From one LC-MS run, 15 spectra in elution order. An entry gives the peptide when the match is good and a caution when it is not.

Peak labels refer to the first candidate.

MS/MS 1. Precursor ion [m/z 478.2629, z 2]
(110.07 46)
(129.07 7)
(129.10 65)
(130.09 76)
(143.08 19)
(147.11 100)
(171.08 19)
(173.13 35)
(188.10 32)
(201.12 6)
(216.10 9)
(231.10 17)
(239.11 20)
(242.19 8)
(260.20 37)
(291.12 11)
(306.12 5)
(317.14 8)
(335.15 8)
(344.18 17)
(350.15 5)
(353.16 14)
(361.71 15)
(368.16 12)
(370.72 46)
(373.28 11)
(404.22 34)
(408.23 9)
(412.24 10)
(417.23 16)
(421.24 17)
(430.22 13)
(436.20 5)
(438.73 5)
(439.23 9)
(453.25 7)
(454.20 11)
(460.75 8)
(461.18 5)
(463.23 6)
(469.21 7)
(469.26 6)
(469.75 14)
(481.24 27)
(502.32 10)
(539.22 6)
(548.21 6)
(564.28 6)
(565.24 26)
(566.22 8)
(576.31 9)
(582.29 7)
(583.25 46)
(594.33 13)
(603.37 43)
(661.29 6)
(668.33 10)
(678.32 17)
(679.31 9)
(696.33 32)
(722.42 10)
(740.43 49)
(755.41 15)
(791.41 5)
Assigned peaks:
147.11  y(1)
260.20  y(2)
373.28  y(3)
502.32  y(4)
603.37  y(5)
740.43  y(6)
370.72  y(6)^2+
421.24  y(7)^2+
216.10  b(2)
353.16  b(3)
454.20  b(4)
583.25  b(5)
696.33  b(6)
129.10  y(1)-H2O
130.09  y(1)-NH3
242.19  y(2)-H2O
722.42  y(6)-H2O
361.71  y(6)-H2O^2+
412.24  y(7)-H2O^2+
335.15  b(3)-H2O
436.20  b(4)-H2O
565.24  b(5)-H2O
566.22  b(5)-NH3
678.32  b(6)-H2O
679.31  b(6)-NH3
791.41  b(7)-H2O
188.10  a(2)
668.33  a(6)
469.26  prec-H2O^2+
469.75  prec-NH3^2+
231.10  int(TE)
239.11  int(TH)
344.18  int(TEI)
350.15  int(HTE-H2O)
368.16  int(HTE)
469.21  int(THTE)
481.24  int(HTEI)
110.07  imm(H)
Top hit: NTHTEILK
How sure: high
Residues the ladder does not order: none

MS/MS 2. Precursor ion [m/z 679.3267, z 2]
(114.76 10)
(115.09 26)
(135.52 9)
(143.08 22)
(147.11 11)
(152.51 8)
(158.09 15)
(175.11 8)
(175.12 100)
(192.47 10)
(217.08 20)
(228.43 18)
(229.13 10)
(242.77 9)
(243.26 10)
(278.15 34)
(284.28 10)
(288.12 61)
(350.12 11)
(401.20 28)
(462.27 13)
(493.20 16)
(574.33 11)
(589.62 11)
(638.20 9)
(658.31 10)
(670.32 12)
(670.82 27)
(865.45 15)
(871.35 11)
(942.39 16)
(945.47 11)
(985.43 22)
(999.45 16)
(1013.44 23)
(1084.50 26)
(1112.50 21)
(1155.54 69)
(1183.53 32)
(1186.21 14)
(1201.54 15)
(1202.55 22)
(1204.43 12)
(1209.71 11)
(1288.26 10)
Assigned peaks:
175.12  y(1)
574.33  y(6)
865.45  y(8)
143.08  b(2)
493.20  b(5)
871.35  b(8)
942.39  b(9)
1013.44  b(10)
1112.50  b(11)
1183.53  b(12)
158.09  y(1)-NH3
229.13  y(2)-NH3
999.45  y(9)-NH3
115.09  a(2)
985.43  a(10)
1084.50  a(11)
1155.54  a(12)
670.32  prec-H2O^2+
670.82  prec-NH3^2+
Top hit: AAAQEQYSAAVAR and a sodium ion in place of a proton (+21.982 Da), position not fixed by the fragments
How sure: fairly high

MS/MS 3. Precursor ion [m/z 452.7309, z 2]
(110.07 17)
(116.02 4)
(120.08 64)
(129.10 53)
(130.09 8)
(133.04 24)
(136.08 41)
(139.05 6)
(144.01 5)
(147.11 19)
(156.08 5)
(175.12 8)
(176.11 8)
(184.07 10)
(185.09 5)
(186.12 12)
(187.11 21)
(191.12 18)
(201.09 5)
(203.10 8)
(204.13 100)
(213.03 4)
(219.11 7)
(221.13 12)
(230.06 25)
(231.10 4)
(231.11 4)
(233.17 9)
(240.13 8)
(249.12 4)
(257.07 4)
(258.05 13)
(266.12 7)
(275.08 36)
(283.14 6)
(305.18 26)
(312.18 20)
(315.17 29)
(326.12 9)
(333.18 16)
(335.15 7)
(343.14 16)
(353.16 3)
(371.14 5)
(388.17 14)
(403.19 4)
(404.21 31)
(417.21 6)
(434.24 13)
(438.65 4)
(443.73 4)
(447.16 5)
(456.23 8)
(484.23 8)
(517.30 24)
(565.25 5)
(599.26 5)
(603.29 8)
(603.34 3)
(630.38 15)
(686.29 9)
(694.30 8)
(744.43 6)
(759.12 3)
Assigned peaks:
147.11  y(1)
333.18  y(2)
404.21  y(3)
517.30  y(4)
630.38  y(5)
744.43  y(6)
275.08  b(2)
388.17  b(3)
129.10  y(1)-H2O
130.09  y(1)-NH3
315.17  y(2)-H2O
257.07  b(2)-H2O
258.05  b(2)-NH3
371.14  b(3)-NH3
484.23  b(4)-NH3
133.04  a(1)
443.73  prec-H2O^2+
Top hit: C(cam)NLLAE(cam)K
How sure: low
Not ruled out: C(cam)NLLAEK(cam), very low

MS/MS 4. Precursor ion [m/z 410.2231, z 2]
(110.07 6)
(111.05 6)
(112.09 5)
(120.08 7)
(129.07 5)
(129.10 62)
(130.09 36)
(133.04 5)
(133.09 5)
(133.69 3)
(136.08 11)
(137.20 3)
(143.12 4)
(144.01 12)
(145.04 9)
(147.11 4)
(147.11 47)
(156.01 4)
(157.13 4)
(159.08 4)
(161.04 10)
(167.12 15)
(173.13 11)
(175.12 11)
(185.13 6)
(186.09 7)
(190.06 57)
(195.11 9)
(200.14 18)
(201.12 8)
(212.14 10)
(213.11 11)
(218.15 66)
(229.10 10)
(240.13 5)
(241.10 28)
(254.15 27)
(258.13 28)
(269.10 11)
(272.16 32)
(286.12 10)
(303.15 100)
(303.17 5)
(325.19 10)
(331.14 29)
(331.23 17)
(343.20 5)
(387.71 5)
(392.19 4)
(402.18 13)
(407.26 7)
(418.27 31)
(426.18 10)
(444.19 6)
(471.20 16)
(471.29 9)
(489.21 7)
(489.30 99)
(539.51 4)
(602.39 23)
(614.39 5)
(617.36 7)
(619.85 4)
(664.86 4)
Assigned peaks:
147.11  y(1)
218.15  y(2)
331.23  y(3)
418.27  y(4)
489.30  y(5)
602.39  y(6)
331.14  b(2)
402.18  b(3)
489.21  b(4)
129.10  y(1)-H2O
130.09  y(1)-NH3
200.14  y(2)-H2O
201.12  y(2)-NH3
471.29  y(5)-H2O
471.20  b(4)-H2O
190.06  a(1)
303.15  a(2)
157.13  int(LA-CO)
159.08  int(AS)
185.13  int(LA)
254.15  int(LAS-H2O)
272.16  int(LAS)
343.20  int(ASIA)
133.04  imm(C(cam))
Top hit: (cam)-C(cam)LASIAK
How sure: medium

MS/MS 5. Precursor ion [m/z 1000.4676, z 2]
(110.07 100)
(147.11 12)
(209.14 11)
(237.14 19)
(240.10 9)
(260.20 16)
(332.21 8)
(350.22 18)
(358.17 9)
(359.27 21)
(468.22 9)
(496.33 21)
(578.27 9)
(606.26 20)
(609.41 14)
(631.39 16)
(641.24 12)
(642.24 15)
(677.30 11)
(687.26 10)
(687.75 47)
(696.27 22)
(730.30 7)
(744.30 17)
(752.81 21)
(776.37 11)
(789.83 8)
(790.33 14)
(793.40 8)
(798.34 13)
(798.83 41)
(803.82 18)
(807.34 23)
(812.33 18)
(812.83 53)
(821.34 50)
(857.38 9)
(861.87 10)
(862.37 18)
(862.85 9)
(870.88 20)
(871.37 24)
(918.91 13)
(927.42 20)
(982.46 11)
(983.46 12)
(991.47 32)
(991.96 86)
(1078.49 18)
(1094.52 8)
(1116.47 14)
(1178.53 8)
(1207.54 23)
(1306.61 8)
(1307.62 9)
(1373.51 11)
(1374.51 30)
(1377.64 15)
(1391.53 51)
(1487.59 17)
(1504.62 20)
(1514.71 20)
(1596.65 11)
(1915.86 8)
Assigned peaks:
147.11  y(1)
260.20  y(2)
359.27  y(3)
496.33  y(4)
609.41  y(5)
1078.49  y(9)
1207.54  y(10)
1306.61  y(11)
1377.64  y(12)
1514.71  y(13)
358.17  b(3)
793.40  b(7)
1116.47  b(10)
1391.53  b(12)
696.27  b(12)^2+
1504.62  b(13)
752.81  b(13)^2+
821.34  b(14)^2+
870.88  b(15)^2+
927.42  b(16)^2+
240.10  b(2)-NH3
468.22  b(4)-H2O
606.26  b(5)-NH3
677.30  b(6)-NH3
776.37  b(7)-NH3
1373.51  b(12)-H2O
1374.51  b(12)-NH3
687.26  b(12)-H2O^2+
687.75  b(12)-NH3^2+
1487.59  b(13)-NH3
744.30  b(13)-NH3^2+
812.33  b(14)-H2O^2+
812.83  b(14)-NH3^2+
861.87  b(15)-H2O^2+
862.37  b(15)-NH3^2+
918.91  b(16)-NH3^2+
991.47  prec-H2O^2+
991.96  prec-NH3^2+
209.14  int(HV-CO)
237.14  int(HV)
350.22  int(IHV)
110.07  imm(H)
871.37  b(15)^2+ isotope
1307.62  y(11) isotope
Top hit: QQTQHAVEGDC(cam)DIHVLK + a sodium ion in place of a proton (+21.982 Da) (site open)
How sure: fairly high

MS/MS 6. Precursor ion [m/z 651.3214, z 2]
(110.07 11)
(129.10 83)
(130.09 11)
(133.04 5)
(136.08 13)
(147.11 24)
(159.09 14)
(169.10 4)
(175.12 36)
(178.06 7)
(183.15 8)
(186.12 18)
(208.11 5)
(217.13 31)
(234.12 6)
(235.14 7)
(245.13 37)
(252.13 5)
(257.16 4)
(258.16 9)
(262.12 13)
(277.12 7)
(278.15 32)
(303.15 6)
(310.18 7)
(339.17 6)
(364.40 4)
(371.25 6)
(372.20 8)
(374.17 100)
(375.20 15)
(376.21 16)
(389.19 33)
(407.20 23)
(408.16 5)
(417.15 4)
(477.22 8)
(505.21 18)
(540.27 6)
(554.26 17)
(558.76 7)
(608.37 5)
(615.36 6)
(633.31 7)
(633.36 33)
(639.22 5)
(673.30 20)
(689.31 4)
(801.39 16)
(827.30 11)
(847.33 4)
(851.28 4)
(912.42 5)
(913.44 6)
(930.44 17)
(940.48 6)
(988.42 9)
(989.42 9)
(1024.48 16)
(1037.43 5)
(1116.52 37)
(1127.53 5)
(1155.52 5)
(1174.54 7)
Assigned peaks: -
Top hit: no reliable match

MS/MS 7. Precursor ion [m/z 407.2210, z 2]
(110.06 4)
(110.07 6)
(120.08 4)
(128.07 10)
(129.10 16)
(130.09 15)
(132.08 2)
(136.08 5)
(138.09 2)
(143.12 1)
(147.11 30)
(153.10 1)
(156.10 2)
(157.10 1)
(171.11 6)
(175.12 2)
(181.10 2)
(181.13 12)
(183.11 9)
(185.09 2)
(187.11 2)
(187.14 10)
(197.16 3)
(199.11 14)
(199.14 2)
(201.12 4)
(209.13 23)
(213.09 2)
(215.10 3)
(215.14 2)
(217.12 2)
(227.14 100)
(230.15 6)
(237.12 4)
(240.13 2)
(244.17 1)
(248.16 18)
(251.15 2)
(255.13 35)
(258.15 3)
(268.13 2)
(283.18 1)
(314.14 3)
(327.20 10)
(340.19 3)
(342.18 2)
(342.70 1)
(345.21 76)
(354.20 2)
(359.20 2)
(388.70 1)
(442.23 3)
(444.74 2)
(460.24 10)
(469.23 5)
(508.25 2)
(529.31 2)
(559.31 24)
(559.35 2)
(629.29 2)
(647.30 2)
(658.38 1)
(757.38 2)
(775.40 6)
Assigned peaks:
147.11  y(1)
248.16  y(2)
345.21  y(3)
460.24  y(4)
559.31  y(5)
658.38  y(6)
255.13  b(2)
354.20  b(3)
469.23  b(4)
129.10  y(1)-H2O
130.09  y(1)-NH3
230.15  y(2)-H2O
327.20  y(3)-H2O
442.23  y(4)-H2O
237.12  b(2)-H2O
128.07  a(1)
227.14  a(2)
171.11  int(PT-CO)
181.10  int(PT-H2O)
185.09  int(DP-CO)
187.11  int(VD-CO)
199.11  int(PT)
199.14  int(VV)
213.09  int(DP)
215.10  int(VD)
314.14  int(DPT)
Top hit: (+26)-EVVDPTK
How sure: fairly high
Residues the ladder does not order: none

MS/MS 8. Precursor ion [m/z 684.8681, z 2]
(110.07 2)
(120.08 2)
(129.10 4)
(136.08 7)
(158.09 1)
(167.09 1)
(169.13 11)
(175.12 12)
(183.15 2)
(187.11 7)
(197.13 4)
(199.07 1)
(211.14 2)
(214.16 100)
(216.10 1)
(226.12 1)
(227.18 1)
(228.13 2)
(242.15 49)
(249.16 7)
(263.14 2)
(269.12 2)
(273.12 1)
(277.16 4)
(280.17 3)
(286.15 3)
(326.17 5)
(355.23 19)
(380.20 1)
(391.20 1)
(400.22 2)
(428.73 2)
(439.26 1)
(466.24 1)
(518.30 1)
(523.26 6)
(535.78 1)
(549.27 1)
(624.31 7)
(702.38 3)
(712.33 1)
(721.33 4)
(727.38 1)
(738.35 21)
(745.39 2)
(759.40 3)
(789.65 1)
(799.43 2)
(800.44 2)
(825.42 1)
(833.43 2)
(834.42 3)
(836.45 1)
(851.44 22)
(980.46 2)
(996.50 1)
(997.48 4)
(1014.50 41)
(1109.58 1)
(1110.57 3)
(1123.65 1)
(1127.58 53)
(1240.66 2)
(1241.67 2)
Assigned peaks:
175.12  y(1)
466.24  y(3)
523.26  y(4)
624.31  y(5)
738.35  y(6)
851.44  y(7)
1014.50  y(8)
1127.58  y(9)
1240.66  y(10)
242.15  b(2)
355.23  b(3)
518.30  b(4)
158.09  y(1)-NH3
286.15  y(2)-NH3
721.33  y(6)-NH3
833.43  y(7)-H2O
834.42  y(7)-NH3
996.50  y(8)-H2O
997.48  y(8)-NH3
1109.58  y(9)-H2O
1110.57  y(9)-NH3
214.16  a(2)
216.10  int(NT)
227.18  int(IL)
228.13  int(LN)
249.16  int(LY-CO)
273.12  int(NTG)
277.16  int(LY)
391.20  int(YLN)
136.08  imm(Y)
1241.67  y(10) isotope
Top hit: (cam)-AILYLNTGYQR
How sure: fairly high
Residues the ladder does not order: Y9-Q10

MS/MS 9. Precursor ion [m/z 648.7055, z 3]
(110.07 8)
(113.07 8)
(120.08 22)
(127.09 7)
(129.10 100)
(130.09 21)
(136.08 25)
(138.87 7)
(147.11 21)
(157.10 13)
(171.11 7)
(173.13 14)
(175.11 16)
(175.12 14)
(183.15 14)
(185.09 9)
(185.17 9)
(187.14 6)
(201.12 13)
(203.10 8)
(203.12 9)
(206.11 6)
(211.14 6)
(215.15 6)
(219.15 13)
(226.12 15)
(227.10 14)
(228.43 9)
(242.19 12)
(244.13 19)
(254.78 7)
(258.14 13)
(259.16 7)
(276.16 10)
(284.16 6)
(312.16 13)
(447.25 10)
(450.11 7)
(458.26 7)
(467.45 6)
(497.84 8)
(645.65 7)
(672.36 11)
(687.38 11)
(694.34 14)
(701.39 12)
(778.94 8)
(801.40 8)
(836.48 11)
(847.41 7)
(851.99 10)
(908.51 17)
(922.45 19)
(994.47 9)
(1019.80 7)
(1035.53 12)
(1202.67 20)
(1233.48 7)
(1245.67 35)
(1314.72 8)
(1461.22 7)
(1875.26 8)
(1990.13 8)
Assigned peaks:
147.11  y(1)
276.16  y(2)
694.34  y(6)
922.45  y(8)
1035.53  y(9)
1245.67  y(11)
687.38  y(12)^2+
908.51  y(16)^2+
244.13  b(2)
458.26  b(4)
129.10  y(1)-H2O
130.09  y(1)-NH3
258.14  y(2)-H2O
226.12  b(2)-H2O
227.10  b(2)-NH3
Top hit: KDTIIKPLLVEPEGLEK and a sodium ion in place of a proton (+21.982 Da), position not fixed by the fragments
How sure: fairly high

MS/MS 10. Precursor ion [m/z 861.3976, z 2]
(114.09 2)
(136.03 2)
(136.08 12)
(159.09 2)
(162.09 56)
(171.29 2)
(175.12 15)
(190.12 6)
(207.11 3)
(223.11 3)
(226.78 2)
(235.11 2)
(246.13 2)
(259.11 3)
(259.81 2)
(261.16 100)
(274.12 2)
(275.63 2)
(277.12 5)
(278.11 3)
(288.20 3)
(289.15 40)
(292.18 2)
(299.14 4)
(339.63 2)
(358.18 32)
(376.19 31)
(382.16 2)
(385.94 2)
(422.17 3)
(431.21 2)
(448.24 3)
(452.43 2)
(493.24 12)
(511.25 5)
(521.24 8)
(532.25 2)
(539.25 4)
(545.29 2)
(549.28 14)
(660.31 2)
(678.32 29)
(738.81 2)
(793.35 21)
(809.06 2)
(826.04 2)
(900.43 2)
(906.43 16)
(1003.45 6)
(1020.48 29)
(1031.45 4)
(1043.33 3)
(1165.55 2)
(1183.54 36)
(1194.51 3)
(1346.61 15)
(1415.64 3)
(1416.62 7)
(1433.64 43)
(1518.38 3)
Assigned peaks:
175.12  y(1)
288.20  y(2)
448.24  y(3)
549.28  y(4)
678.32  y(5)
793.35  y(6)
906.43  y(7)
1020.48  y(8)
1183.54  y(9)
1346.61  y(10)
1433.64  y(11)
289.15  b(2)
376.19  b(3)
539.25  b(4)
431.21  y(3)-NH3
532.25  y(4)-NH3
660.31  y(5)-H2O
1003.45  y(8)-NH3
1415.64  y(11)-H2O
1416.62  y(11)-NH3
358.18  b(3)-H2O
521.24  b(4)-H2O
261.16  a(2)
511.25  a(4)
246.13  int(C(cam)I-CO)
274.12  int(C(cam)I)
278.11  int(YN)
136.08  imm(Y)
Top hit: (+26)-VYSYYNLDETC(cam)IR
How sure: medium

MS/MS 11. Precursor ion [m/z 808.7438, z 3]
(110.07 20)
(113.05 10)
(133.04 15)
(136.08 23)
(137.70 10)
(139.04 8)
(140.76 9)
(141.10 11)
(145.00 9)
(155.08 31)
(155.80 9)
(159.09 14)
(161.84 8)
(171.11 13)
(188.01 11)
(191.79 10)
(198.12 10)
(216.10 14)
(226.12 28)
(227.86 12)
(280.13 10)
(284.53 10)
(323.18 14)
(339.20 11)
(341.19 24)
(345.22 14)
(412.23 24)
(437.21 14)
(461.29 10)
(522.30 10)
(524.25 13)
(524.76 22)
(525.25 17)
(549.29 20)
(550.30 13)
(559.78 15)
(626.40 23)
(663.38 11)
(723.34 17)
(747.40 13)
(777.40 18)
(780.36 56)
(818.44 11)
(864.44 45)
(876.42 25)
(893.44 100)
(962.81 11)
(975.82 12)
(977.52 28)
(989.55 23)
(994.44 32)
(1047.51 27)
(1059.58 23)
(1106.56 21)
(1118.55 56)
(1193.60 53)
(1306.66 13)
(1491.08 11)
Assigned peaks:
341.19  y(2)
412.23  y(3)
549.29  y(4)
777.40  y(6)
864.44  y(7)
977.52  y(8)
1106.56  y(9)
1193.60  y(10)
1306.66  y(11)
171.11  b(2)
437.21  b(4)
550.30  b(5)
780.36  b(7)
893.44  b(8)
1047.51  b(10)
1118.55  b(11)
559.78  b(11)^2+
323.18  y(2)-H2O
522.30  a(5)
155.08  int(PG)
226.12  int(PGA)
339.20  int(LPGA)
110.07  imm(H)
Top hit: AVEHLDDLPGALSELSDLHAH(cam)K
How sure: medium

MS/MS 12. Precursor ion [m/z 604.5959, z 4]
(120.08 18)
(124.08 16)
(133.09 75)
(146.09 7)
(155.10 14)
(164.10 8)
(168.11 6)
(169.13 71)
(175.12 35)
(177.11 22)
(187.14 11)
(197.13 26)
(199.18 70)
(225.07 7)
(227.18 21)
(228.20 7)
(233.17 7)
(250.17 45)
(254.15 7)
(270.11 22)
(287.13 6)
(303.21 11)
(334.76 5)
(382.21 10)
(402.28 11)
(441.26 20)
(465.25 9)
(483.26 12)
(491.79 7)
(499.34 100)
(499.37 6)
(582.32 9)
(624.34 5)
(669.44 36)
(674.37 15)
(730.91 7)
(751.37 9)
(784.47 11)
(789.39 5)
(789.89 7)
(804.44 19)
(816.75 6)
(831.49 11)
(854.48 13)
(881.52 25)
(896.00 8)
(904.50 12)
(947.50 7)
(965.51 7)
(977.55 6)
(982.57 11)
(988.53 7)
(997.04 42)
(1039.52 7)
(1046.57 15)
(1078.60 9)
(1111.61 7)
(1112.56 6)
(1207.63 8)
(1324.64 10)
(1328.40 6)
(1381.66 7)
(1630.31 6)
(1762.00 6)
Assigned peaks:
175.12  y(1)
303.21  y(2)
402.28  y(3)
499.34  y(4)
250.17  y(4)^2+
669.44  y(6)
784.47  y(7)
881.52  y(8)
441.26  y(8)^2+
982.57  y(9)
491.79  y(9)^2+
674.37  y(12)^2+
730.91  y(13)^2+
804.44  y(14)^2+
904.50  y(16)^2+
997.04  y(18)^2+
1046.57  y(19)^2+
227.18  b(2)
988.53  y(18)-NH3^2+
199.18  a(2)
169.13  int(PV-CO)
197.13  int(PV)
254.15  int(PVG)
270.11  int(PDG)
287.13  int(GQT)
382.21  int(PVGQ)
483.26  int(PVGQT)
582.32  int(PVGQTV)
120.08  imm(F)
Top hit: LLPVGQTVFITIETPDGIPVKR + a sodium ion in place of a proton (+21.982 Da) (site open)
How sure: fairly high

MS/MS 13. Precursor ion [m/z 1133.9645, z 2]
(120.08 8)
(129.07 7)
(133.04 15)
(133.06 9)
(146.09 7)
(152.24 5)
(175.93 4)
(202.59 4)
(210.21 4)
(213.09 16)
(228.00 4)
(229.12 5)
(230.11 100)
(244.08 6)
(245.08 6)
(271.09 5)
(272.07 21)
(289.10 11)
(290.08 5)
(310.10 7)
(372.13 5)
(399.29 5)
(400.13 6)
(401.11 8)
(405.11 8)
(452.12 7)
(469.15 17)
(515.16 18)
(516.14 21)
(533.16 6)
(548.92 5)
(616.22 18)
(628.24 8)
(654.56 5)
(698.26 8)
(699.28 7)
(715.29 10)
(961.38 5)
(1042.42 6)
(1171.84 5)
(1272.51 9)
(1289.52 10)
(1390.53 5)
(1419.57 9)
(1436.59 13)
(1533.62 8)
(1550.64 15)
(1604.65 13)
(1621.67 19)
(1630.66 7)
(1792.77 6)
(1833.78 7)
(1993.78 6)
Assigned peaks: -
Top hit: not identified

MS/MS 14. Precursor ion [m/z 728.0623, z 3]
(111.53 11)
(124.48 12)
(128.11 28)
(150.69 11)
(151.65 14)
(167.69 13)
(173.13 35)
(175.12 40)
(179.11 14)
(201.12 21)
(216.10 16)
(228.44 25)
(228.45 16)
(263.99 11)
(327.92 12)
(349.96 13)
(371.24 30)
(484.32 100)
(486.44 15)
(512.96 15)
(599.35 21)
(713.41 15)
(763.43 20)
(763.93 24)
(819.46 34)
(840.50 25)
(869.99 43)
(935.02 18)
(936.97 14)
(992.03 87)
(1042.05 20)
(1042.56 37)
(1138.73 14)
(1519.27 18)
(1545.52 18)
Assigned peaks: -
Top hit: none found

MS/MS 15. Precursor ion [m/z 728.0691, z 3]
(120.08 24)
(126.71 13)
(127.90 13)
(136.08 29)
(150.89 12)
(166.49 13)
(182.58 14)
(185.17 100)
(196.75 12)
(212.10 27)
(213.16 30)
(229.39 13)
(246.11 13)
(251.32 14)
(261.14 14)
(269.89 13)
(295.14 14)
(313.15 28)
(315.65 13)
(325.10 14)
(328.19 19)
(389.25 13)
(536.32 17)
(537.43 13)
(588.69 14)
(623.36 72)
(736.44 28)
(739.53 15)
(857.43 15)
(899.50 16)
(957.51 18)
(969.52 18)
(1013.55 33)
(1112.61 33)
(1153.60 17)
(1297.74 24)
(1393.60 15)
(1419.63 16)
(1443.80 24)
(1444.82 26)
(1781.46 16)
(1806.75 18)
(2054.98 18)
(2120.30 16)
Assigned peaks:
389.25  y(3)
536.32  y(4)
623.36  y(5)
736.44  y(6)
899.50  y(7)
1013.55  y(8)
1112.61  y(9)
1443.80  y(12)
213.16  b(2)
328.19  b(3)
957.51  b(9)
185.17  a(2)
212.10  int(PN)
295.14  int(PNT-H2O)
313.15  int(PNT)
120.08  imm(F)
136.08  imm(Y)
Top hit: VLDPNTVFALVNYISFK(cam)GK
How sure: medium
Not ruled out: VLDPNTVFALVNYISFKGK(cam), very low

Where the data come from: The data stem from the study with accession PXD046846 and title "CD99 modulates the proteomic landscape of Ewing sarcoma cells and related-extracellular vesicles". Sample from Homo sapiens. The study asks how silencing of the surface molecule CD99 changes the proteome of Ewing sarcoma cells and their extracellular vesicles. Stable CD99-silenced (shRNA) and scrambled-control TC-71 cells were compared by label-free proteomics. This deposit holds the vesicle runs: two variants, each with two biological replicates injected twice. Digestion protease: trypsin. The mass spectrometer used for acquisition was Q Exactive.